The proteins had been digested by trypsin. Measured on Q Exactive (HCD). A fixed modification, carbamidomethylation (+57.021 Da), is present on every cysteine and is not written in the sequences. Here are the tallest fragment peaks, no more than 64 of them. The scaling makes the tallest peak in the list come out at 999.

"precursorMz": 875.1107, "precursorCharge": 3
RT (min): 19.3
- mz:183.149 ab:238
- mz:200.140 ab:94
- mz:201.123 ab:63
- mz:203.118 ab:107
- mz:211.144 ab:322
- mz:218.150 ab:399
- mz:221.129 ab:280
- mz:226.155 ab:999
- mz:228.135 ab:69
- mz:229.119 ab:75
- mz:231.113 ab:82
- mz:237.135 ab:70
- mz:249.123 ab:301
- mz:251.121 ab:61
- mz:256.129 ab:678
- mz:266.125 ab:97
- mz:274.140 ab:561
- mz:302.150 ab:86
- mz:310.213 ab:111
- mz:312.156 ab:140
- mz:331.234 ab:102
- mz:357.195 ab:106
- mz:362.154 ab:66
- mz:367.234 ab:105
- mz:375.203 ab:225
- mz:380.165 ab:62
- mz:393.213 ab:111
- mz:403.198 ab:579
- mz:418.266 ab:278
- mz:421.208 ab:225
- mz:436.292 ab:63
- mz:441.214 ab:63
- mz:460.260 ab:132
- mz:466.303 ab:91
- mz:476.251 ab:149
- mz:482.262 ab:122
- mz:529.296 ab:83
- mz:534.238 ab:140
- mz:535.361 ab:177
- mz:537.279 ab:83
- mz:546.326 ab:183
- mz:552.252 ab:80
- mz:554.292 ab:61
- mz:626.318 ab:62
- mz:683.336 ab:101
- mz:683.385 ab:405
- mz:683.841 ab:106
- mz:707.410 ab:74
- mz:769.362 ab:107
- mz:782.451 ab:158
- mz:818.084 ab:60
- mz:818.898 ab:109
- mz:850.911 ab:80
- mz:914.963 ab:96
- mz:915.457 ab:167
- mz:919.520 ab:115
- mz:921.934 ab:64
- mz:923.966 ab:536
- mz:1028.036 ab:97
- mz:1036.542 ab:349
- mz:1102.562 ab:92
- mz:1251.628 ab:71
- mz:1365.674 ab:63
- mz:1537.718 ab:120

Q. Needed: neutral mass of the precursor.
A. 2622.310 Da = 3 × (m/z − 1.00728).

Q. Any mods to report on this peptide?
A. Nope.

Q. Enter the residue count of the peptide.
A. The peptide has 25 residues.

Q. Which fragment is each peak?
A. 218.150 [y2], 331.234 [y3], 418.266 [y4], 546.326 [y5], 683.385 [y6], 782.451 [y7], 919.520 [y8], 460.260 [y8(2+)], 554.292 [y10(2+)], 1251.628 [y12], 626.318 [y12(2+)], 1365.674 [y13], 683.336 [y13(2+)], 1537.718 [y15], 769.362 [y15(2+)], 818.898 [y16(2+)], 923.966 [y18(2+)], 1036.542 [y20(2+)], 274.140 [b3], 421.208 [b4], 552.252 [b5], 200.140 [y2-H2O], 201.123 [y2-NH3], 529.296 [y5-NH3], 914.963 [y18-H2O(2+)], 915.457 [y18-NH3(2+)], 1028.036 [y20-NH3(2+)], 256.129 [b3-H2O], 403.198 [b4-H2O], 534.238 [b5-H2O], 393.213 [a4], 183.149 [int. PL-CO], 211.144 [int. PL], 221.129 [int. TF-CO], 226.155 [int. PK], 231.113 [int. TF-H2O], 237.135 [int. HV], 249.123 [int. TF], 266.125 [int. HQ], 310.213 [int. PLV], 357.195 [int. MPK], 362.154 [int. TFM-H2O], 367.234 [int. PLVG], 380.165 [int. TFM], 436.292 [int. PKPL], 482.262 [int. PLVGD], 535.361 [int. PKPLV], 683.841 [y13(2+) 13C]

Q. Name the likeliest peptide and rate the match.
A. TATFMPKPLVGDNGSGMHVHQSLAK (confidence 0.99)